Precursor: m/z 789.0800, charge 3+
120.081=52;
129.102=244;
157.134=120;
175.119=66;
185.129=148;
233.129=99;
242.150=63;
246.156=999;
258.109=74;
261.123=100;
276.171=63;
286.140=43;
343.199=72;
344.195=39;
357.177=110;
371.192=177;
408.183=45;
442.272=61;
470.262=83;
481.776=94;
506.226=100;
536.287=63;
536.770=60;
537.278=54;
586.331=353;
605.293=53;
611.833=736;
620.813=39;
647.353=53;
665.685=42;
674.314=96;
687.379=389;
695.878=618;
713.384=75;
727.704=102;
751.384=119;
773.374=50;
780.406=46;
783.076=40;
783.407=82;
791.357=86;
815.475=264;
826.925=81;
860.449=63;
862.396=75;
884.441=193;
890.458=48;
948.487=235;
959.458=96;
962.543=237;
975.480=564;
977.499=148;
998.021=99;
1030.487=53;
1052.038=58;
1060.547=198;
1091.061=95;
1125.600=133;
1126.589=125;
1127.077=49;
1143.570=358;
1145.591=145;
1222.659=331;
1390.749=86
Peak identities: 120.081 -> F immonium, 157.134 -> a2, 175.119 -> y1, 185.129 -> b2, 233.129 -> internal PY-CO, 242.150 -> b3, 246.156 -> y2, 258.109 -> internal AGE, 261.123 -> internal PY, 276.171 -> internal FK, 286.140 -> internal GEV, 343.199 -> a4, 344.195 -> y6++, 357.177 -> internal AGEV, 371.192 -> b4, 470.262 -> b5, 481.776 -> y8++, 506.226 -> internal KDFD, 536.287 -> internal PYFK, 536.770 -> b10++, 586.331 -> y5, 611.833 -> y10++, 620.813 -> b12++, 647.353 -> y11++, 687.379 -> y6, 695.878 -> y12++, 713.384 -> b7, 727.704 -> y19+++, 751.384 -> y20+++, 783.076 -> prec-H2O+++, 783.407 -> prec-NH3+++, 815.475 -> y7, 826.925 -> y14++, 860.449 -> b8, 884.441 -> y15++, 890.458 -> b16++, 948.487 -> y16++, 962.543 -> y8, 975.480 -> b9, 998.021 -> y17++, 1060.547 -> b19++, 1091.061 -> y19++, 1125.600 -> y9, 1143.570 -> b11, 1222.659 -> y10, 1390.749 -> y12
Peptide candidates:
- IAGEVKDFDPAPYFKTPKDAR: 99%
Theoretical neutral mass: 2364.2114 Da
Error: +2.9 ppm
Explained intensity: 84%
Cleavages seen: 18 of 20
Protein's organism: Akkermansia muciniphila
Order not shown by the fragments: P17-D19

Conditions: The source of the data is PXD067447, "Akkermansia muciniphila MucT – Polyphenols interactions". The analysed material came from Akkermansia muciniphila ATCC BAA-835. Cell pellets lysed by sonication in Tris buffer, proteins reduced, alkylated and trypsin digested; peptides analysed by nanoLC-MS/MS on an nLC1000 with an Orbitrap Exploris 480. Digestion was done with trypsin. The spectra come from Orbitrap Exploris 480, and fragmentation was by HCD.